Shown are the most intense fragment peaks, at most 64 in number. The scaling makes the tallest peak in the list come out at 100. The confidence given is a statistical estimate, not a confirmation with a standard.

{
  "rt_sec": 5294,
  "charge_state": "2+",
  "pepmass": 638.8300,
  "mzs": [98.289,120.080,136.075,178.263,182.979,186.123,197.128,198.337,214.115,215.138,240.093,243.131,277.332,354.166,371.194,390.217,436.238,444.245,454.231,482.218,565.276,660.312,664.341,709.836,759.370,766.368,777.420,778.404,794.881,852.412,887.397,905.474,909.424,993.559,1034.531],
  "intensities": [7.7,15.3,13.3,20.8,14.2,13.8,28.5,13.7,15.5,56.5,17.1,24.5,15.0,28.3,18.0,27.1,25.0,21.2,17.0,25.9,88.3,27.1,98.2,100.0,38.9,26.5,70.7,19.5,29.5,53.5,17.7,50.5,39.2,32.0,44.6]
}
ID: ELEQLVEFNR
Estimated probability: 99%
Mods: none
Chemical formula: C56H89N15O19
Calculated mass: 1275.6459 Da
Share of listed intensity explained: 49%
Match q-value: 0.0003
Measured neutral mass: 1275.645 Da
Order not fixed by the main ion series: E1-L2, F8-R10
Assignments: imm(F) 120.080 | a2 215.138 | b2 243.131 | b3-H2O 354.166 | int. LEQ 371.194 | y3 436.238 | y7-H2O++ 444.245 | b4-H2O 482.218 | y4 565.276 | y5 664.341 | y6 777.420 | y7 905.474 | y8 1034.531

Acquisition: Recorded for this sample: organism: Saccharomyces cerevisiae. Cleaved with trypsin. Peptide fragmentation: HCD.